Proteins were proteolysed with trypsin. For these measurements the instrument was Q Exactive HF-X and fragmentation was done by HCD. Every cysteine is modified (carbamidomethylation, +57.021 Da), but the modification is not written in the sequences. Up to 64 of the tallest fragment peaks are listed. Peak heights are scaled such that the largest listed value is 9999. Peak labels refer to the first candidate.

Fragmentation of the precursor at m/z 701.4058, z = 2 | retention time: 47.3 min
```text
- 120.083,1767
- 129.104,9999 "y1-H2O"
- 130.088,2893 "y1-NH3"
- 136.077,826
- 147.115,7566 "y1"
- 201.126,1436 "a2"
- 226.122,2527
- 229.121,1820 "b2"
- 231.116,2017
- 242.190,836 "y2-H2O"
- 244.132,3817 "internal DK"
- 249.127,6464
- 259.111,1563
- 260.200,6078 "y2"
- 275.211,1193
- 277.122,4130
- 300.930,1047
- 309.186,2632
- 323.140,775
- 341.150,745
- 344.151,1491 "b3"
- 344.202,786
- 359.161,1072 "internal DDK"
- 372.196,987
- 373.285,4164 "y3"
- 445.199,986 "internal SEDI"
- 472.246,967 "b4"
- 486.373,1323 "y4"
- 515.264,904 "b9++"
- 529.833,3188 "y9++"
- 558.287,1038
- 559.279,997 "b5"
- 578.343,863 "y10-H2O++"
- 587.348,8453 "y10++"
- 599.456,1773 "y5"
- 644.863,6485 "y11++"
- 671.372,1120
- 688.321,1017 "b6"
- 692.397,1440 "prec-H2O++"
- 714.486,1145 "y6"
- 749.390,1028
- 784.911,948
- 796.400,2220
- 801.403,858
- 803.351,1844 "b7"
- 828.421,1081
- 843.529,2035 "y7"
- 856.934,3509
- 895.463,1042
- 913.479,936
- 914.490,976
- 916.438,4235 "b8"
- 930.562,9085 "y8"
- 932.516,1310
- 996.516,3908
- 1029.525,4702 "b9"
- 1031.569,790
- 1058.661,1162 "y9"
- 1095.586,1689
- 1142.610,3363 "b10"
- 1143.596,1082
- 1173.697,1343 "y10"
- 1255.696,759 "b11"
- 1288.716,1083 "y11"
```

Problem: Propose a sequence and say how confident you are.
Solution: IDDKSEDIILLK
Est. probability: 99%
Another precursor seems to contribute: EFIGSASSDLVTVTM(ox)TGDKK/3 at m/z 701.36, with y2 275.211, b2 277.122, y7 796.400, y8 895.463, y9 996.516, y10 1095.586